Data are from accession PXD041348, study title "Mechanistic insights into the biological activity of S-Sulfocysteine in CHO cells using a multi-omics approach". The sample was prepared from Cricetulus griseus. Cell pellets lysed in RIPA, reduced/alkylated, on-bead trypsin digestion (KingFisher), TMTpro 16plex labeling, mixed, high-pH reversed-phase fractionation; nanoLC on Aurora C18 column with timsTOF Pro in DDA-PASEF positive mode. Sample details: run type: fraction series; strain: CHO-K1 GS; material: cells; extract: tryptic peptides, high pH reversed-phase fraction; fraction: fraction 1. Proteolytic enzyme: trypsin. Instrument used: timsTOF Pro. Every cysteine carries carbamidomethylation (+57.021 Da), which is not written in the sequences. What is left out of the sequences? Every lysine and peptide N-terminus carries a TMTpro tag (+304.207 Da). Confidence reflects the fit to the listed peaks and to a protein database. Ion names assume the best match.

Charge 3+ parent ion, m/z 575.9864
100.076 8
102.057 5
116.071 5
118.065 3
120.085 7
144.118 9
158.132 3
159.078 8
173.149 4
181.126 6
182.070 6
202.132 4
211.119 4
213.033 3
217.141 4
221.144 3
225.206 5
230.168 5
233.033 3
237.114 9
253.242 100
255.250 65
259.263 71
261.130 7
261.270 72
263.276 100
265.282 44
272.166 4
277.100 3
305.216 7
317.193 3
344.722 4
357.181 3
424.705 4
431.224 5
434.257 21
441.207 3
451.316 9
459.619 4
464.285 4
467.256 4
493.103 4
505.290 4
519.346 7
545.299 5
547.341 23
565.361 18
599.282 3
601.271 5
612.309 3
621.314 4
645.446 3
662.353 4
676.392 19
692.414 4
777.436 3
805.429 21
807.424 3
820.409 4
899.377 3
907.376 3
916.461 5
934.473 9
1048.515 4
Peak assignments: y(1) +K (451.316) | y(2) +N (565.361) | b(1) +E (434.257) | b(2) +L (547.341) | b(3) +E (676.392) | b(4) +E (805.429) | b(5) +E (934.473) | b(6) +N (1048.515) | b(5)-H2O (916.461) | a(2) (519.346) | a(4) (777.436) | intact tag (305.216)
Top hit: ELEEENLNK - firm, 99%
Formula: C62[13C]14H126N14[15N]4O26; Calculated mass: 1724.9442 Da; Error: -3.9 ppm; Explained intensity: 18%; Cleavages seen: 8 of 8; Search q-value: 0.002; From protein: Double-stranded RNA-binding protein Staufen homolog 1 (Stau1, A0A8C2M1P2); Location: 87-95; Neutral mass: 1724.937 Da; Order taken from the database: none